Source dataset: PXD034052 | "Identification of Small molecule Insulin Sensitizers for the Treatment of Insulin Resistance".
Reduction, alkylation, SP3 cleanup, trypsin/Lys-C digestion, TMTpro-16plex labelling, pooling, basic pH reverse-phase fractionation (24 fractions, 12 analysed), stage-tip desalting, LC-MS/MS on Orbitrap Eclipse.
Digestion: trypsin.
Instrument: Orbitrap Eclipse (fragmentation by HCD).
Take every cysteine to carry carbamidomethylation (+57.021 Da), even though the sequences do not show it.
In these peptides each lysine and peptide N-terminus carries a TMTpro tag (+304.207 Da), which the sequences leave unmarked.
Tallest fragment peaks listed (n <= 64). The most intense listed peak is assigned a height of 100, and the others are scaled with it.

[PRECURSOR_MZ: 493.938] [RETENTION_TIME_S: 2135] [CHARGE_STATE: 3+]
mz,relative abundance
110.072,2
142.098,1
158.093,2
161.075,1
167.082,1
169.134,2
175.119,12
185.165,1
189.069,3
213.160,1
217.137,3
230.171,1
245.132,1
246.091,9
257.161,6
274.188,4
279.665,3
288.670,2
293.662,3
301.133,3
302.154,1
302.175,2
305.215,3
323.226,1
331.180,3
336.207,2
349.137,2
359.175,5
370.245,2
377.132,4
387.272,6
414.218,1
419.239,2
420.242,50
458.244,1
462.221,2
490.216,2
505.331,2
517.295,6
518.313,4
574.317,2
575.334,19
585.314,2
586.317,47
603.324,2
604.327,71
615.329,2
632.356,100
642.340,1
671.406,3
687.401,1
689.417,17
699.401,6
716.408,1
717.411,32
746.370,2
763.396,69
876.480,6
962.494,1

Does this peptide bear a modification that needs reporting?
None.

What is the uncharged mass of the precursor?
By the relation M = (m/z − 1.00728) × 3, M is 1478.792 Da.

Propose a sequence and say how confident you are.
DPSIMGGMIVR
Estimated confidence: firm, 99%

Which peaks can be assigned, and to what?
158.093 = y1-NH3 | 161.075 = internal MG-CO | 175.119 = y1 | 185.165 = internal IV-CO | 189.069 = internal MG | 213.160 = internal IV | 217.137 = internal IM-CO | 245.132 = internal IM | 246.091 = internal MGG | 257.161 = y2-NH3 | 274.188 = y2 | 302.154 = internal IMG | 305.215 = tag ion | 359.175 = internal IMGG | 370.245 = y3-NH3 | 377.132 = internal MGGM | 387.272 = y3 | 420.242 = b1 | 517.295 = b2 | 518.313 = y4 | 575.334 = y5 | 586.317 = b3-H2O | 604.327 = b3 | 615.329 = y6-NH3 | 632.356 = y6 | 689.417 = a4 | 699.401 = b4-H2O | 717.411 = b4 | 746.370 = y7-NH3 | 763.396 = y7 | 876.480 = y8 | 962.494 = b7

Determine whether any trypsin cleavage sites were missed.
None were missed.

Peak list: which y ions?
y1, y2, y3, y4, y5, y6, y7 and y8.

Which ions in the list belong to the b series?
b1, b2, b3, b4 and b7.